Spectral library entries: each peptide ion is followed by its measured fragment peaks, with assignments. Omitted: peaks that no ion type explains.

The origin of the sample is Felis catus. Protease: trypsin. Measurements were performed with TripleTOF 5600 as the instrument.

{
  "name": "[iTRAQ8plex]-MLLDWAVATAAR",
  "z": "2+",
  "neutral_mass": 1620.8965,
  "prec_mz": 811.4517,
  "mass_to_charge": [175.120, 436.245, 549.335, 777.441, 845.476, 960.465, 963.516, 1073.583, 1186.644, 1204.659],
  "intensity": [80, 93, 64, 100, 85, 36, 36, 51, 65, 28],
  "assignment": ["y1+", "b1+", "b2+", "b4+", "y8+", "y9+", "b5+", "y10+", "y11+", "b8+"]
}
Match confidence: 99%

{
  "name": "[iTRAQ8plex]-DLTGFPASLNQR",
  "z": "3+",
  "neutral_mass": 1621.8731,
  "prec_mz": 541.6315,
  "mass_to_charge": [158.092, 169.096, 175.118, 286.150, 400.193, 417.224, 420.247, 505.336, 533.318, 616.369, 617.340, 634.371, 673.387, 688.380, 691.400, 768.386, 785.420, 838.452],
  "intensity": [10, 18, 32, 11, 15, 14, 60, 8, 35, 9, 61, 11, 10, 58, 49, 6, 100, 7],
  "assignment": ["y1-NH3+", "internal-PA", "y1+", "y2-NH3+", "y3-NH3+", "y3+", "b1+", "a2+", "b2+", "b3-H2O+", "y5+", "b3+", "b4-H2O+", "y6+", "b4+", "y7-NH3+", "y7+", "b5+"]
}
Match confidence: 99%